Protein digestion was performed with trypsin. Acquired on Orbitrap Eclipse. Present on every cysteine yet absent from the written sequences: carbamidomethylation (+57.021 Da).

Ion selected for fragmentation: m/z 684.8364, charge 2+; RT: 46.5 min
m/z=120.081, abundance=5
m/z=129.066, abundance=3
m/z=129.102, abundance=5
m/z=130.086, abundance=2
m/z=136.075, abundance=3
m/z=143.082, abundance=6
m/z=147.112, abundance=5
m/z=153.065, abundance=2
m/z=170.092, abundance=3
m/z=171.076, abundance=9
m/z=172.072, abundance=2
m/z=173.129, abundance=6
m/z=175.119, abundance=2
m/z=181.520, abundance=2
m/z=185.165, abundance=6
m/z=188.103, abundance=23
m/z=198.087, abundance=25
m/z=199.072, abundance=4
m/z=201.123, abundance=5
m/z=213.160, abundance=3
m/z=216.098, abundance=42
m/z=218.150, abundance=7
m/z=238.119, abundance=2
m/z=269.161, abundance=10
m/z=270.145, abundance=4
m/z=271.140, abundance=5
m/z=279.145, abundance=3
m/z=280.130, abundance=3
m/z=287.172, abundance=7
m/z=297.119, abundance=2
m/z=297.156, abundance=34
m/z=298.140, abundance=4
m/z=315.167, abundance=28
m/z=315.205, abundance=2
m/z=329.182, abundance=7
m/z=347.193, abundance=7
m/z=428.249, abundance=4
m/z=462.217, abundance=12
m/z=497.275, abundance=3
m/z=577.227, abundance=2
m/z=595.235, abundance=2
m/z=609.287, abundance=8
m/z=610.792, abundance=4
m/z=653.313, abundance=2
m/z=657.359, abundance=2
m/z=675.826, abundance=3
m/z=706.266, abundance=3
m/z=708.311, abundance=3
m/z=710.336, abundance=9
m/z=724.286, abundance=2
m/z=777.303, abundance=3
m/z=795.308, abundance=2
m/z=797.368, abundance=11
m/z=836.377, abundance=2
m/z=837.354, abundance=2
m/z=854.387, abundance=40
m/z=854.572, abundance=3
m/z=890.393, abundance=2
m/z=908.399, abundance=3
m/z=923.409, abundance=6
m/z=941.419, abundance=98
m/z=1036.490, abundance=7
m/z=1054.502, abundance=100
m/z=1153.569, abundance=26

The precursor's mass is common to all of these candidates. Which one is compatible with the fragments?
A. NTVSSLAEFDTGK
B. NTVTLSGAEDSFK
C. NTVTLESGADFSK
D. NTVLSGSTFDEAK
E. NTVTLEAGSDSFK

NTVLSGSTFDEAK (D).

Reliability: confident, 99%
Explained peaks: 120.081 -> imm F, 129.102 -> y1-H2O, 130.086 -> y1-NH3, 147.112 -> y1, 185.165 -> int VL-CO, 188.103 -> a2, 198.087 -> b2-H2O, 199.072 -> b2-NH3, 201.123 -> y2-NH3, 213.160 -> int VL, 216.098 -> b2, 218.150 -> y2, 287.172 -> a3, 297.156 -> b3-H2O, 298.140 -> b3-NH3, 315.167 -> b3, 329.182 -> y3-H2O, 347.193 -> y3, 428.249 -> b4, 462.217 -> y4, 497.275 -> b5-H2O, 609.287 -> y5, 675.826 -> parent-H2O++, 710.336 -> y6, 797.368 -> y7, 836.377 -> y8-H2O, 837.354 -> y8-NH3, 854.387 -> y8, 923.409 -> y9-H2O, 941.419 -> y9, 1036.490 -> y10-H2O, 1054.502 -> y10, 1153.569 -> y11